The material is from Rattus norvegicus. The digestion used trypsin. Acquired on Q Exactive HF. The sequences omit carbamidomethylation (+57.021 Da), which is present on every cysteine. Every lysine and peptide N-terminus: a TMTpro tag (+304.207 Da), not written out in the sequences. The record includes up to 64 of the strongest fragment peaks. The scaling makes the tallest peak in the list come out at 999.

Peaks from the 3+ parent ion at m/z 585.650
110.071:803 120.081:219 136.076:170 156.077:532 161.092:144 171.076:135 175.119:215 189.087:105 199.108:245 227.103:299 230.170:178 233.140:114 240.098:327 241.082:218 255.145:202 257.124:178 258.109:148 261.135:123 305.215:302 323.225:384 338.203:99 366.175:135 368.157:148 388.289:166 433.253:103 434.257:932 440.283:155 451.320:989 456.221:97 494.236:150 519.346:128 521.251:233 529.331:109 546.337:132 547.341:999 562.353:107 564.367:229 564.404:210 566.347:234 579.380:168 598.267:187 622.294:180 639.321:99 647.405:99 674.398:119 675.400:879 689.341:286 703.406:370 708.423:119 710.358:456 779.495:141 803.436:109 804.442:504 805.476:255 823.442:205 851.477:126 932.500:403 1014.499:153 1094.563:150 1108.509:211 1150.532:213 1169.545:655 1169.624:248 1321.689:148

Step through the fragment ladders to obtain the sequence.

The precursor at m/z 585.650, charge 3+, has a neutral mass of 1753.928 Da.

y series, read from the C-terminus, starting from water plus a proton (19.018):
y1 156.077: +137.059 = H
y2 255.145: +99.068 = V
y ion 639.321: +384.176 = an unresolved gap
y ion 710.358: +71.037 = A
y ion 823.442: +113.084 = L/I
y ion 1321.689: +498.247 = an unresolved gap
What is left from the last y ion to MH+: 433.25 = E with the terminal +304.21

The b ions, taken from the N-terminus, build up from a proton (1.007):
b1 434.257: +433.250 = E with the terminal +304.21
b2 547.341: +113.084 = L/I
b3 675.400: +128.059 = Q
b4 804.442: +129.042 = E
b5 932.500: +128.058 = Q

Combined: ELQEQLA[384.176 Da]VH. These steps give only the mass of each gap. L stands for leucine or isoleucine, which have the same mass.

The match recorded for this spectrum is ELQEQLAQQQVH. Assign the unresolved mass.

QQQ weighs 384.176, for the gap of 384.176.
Calculated mass 1753.928 Da; observed 1753.928 Da.

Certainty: 99%
Fragment ions: b2 547.34, b1 434.26, b3 675.40, immonium H 110.07, y1 156.08, b4 804.44, y6 710.36, b5 932.50, QE-H2O internal 240.10, cleaved tag 305.22, y7 823.44, y2 255.15, y5-NH3 622.29, QQ internal 257.12, y4-NH3 494.24, y11 1321.69, QE internal 258.11, y3-NH3 366.18, a2 519.35, b2-H2O 529.33, y5 639.32, a3 647.41, AQQQ internal 456.22